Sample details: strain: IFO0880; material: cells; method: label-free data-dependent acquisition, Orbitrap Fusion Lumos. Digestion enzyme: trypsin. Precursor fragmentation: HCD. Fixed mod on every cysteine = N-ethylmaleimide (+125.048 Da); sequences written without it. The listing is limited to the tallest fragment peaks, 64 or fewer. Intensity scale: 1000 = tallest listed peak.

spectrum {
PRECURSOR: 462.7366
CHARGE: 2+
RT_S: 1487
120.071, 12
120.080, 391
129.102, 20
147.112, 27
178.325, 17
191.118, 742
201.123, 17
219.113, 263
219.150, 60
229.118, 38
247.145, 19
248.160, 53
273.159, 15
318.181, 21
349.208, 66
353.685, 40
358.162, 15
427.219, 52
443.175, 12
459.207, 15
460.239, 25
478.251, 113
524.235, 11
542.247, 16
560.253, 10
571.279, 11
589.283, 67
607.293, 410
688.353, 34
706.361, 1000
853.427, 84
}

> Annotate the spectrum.
147.11 y1 +K, 248.16 y2 +T, 349.21 y3 +T, 478.25 y4 +E, 607.29 y5 +E, 706.36 y6 +V, 353.69 y6^2, 853.43 y7 +F, 427.22 y7^2, 219.11 b2 +AF, 318.18 b3 +V, 129.10 y1-H2O, 460.24 y4-H2O, 589.28 y5-H2O, 688.35 y6-H2O, 191.12 a2, 201.12 internal-VE-CO, 219.15 internal-FV-CO, 229.12 internal-VE, 247.15 internal-FV, 358.16 internal-VEE, 459.21 internal-VEET, 120.08 immonium F

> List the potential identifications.
  AFVEETTK, 99%

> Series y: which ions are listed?
y1, y2, y3, y4, y5, y6 and y7.

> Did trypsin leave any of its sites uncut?
Missed sites: 0.

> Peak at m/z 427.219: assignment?
The ion y7^2 accounts for m/z 427.219: the last 7 residues (FVEETTK), charge 2+.